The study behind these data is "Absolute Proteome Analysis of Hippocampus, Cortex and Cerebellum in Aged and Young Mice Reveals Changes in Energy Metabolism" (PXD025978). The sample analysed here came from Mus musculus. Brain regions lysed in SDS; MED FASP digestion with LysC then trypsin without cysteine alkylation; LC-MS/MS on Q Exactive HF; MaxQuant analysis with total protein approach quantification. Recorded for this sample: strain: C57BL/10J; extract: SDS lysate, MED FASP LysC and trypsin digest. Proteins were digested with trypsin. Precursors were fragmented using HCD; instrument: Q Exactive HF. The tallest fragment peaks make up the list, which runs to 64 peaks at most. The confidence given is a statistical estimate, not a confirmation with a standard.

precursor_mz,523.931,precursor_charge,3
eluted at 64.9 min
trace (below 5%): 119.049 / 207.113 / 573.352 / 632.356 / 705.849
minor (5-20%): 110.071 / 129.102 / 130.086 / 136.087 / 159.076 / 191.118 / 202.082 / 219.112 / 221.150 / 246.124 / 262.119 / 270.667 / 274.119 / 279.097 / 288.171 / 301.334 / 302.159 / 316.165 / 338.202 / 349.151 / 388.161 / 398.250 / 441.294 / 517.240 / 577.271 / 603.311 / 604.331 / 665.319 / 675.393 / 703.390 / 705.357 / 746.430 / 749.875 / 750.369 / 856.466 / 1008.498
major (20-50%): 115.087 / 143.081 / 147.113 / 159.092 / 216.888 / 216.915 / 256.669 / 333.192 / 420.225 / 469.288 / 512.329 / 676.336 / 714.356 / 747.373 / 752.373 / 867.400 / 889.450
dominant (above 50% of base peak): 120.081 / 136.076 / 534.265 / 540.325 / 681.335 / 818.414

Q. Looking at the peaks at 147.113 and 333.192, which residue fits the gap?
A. The interval measures 186.079 and matches tryptophan (W), residue mass 186.079.

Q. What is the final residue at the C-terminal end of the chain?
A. Lysine, K.

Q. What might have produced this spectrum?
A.
1) AAVRAAYDAFNSWK (99%)

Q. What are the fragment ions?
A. 115.087 (a2); 120.081 (immonium F); 129.102 (y1-H2O); 130.086 (y1-NH3); 136.076 (immonium Y); 143.081 (b2); 147.113 (y1); 159.092 (immonium W); 191.118 (b4-NH3^2); 202.082 (int(NS)); 219.112 (int(AF)); 246.124 (int(SW-CO)); 262.119 (int(FN)); 270.667 (b6^2); 274.119 (int(SW)); 279.097 (int(YD)); 316.165 (y2-NH3); 333.192 (y2); 349.151 (int(FNS)); 388.161 (int(NSW)); 398.250 (b4); 420.225 (y3); 441.294 (a5); 469.288 (b5); 512.329 (a6); 517.240 (y4-NH3); 534.265 (y4); 540.325 (b6); 675.393 (a7); 681.335 (y5); 703.390 (b7); 705.357 (y12-H2O^2); 705.849 (y12-NH3^2); 714.356 (y12^2); 749.875 (y13^2); 752.373 (y6); 818.414 (b8); 867.400 (y7); 889.450 (b9)

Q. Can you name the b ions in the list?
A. b2, b4, b5, b6, b7, b8 and b9.

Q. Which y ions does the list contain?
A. y1, y2, y3, y4, y5, y6, y7, y12 and y13.

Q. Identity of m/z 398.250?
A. The ion at m/z 398.250 is b4, corresponding to the first 4 residues (AAVR), charge 1+.

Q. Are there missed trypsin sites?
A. 1 missed, following R4.